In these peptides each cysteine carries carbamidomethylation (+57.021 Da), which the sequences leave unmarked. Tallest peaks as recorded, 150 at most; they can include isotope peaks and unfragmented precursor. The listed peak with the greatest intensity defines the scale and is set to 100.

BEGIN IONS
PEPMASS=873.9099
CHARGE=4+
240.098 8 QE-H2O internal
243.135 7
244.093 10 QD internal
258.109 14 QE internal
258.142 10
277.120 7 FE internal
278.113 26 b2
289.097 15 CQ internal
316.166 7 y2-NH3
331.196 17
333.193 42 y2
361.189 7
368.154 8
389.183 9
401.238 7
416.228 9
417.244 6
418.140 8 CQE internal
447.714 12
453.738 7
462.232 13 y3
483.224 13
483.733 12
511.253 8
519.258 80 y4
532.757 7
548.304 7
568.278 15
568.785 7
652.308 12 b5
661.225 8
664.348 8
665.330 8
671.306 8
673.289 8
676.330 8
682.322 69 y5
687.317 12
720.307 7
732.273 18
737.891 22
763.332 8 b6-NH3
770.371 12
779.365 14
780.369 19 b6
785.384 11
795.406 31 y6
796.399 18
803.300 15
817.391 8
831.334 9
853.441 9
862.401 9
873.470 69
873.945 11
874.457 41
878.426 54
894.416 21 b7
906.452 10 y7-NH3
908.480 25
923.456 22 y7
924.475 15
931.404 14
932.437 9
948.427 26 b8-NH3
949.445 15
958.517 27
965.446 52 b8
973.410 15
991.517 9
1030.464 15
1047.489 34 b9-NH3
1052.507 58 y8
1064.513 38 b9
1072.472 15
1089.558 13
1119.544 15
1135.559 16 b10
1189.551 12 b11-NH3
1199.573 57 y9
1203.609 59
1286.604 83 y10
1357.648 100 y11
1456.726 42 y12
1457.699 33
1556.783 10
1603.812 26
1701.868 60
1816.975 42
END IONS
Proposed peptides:
- YNLNFQNAVAACQEQDAVVASFEQLYGEWK, very high, 99%
PTMs: only the fixed ones | Chemical formula: C156H226N40O50S | Theoretical neutral mass: 3491.6092 Da | Error: +0.4 ppm | Bonds covered: 18 of 29 | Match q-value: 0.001 | Source protein: Hyaluronan and proteoglycan link protein 1a (hapln1a, Q1LXE1) | Location: 152-181 | Measured neutral mass: 3491.610 Da

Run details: Material from Danio rerio was analysed. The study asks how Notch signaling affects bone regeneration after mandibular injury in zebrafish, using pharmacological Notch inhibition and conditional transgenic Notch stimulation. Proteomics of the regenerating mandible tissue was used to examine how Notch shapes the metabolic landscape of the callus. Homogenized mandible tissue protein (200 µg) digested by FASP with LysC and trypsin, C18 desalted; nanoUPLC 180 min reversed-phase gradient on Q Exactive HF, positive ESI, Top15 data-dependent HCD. Conditions of this sample: material: regenerating mandible tissue. Cleaved with trypsin. Spectra from Q Exactive HF. The peak lists were processed by MaxQuant, which moves fragments of known charge to their 1+ m/z.